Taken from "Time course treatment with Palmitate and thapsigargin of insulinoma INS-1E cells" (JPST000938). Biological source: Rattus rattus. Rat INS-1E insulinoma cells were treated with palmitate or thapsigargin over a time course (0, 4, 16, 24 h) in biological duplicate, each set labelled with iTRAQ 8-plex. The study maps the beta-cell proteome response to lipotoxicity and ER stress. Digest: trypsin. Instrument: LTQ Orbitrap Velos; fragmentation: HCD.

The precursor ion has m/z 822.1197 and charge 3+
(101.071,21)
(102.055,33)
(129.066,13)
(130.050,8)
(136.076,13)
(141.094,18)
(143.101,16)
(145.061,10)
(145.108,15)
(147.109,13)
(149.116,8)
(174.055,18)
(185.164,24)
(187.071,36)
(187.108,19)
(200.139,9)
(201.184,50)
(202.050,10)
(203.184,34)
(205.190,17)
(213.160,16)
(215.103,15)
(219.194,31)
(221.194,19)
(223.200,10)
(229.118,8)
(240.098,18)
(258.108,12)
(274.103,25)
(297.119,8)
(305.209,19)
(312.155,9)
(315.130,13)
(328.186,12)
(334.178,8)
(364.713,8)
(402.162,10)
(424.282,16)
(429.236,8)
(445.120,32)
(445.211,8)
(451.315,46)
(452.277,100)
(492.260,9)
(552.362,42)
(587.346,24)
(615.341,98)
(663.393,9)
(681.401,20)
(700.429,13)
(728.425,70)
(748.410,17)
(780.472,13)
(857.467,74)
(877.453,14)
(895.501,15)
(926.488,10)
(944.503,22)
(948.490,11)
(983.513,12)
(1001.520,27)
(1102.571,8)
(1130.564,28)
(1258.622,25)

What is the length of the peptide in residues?
Peptide length = 16 residues.

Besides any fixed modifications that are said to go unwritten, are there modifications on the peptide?
Yes. To be listed: an iTRAQ 8-plex tag on the N-terminus and an iTRAQ 8-plex tag on K16.

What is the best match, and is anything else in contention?
(itraq8)-FYLESGEQVLVDVETK(itraq8) (confidence 0.99)

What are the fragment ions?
{"b1+": 452.277, "b2+": 615.341, "b4+": 857.467, "b3+": 728.425, "y1+": 451.315, "y2+": 552.362, "int. GE": 187.071, "immonium E": 102.055, "b7+": 1130.564, "b6+": 1001.520, "b8+": 1258.622, "int. ESG": 274.103, "int. VL-CO": 185.164, "a2+": 587.346, "b5+": 944.503, "immonium Q": 101.071, "y3+": 681.401, "intact tag": 305.209, "int. VD-CO": 187.108, "int. EQ-H2O": 240.098, "int. VL": 213.160, "a1+": 424.282, "y5+": 895.501, "int. VD": 215.103, "y4+": 780.472, "int. GEQ": 315.130, "immonium Y": 136.076, "a3+": 700.429, "int. LVD": 328.186, "int. EQ": 258.108, "b6-H2O+": 983.513, "int. SG": 145.061, "int. SGEQ": 402.162, "b5-H2O+": 926.488, "y3-H2O+": 663.393, "int. GEQ-H2O": 297.119, "int. VE": 229.118, "a7+": 1102.571}

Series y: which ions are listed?
y1, y2, y3, y4 and y5.

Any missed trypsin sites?
No site was missed.

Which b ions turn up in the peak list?
b1, b2, b3, b4, b5, b6, b7 and b8.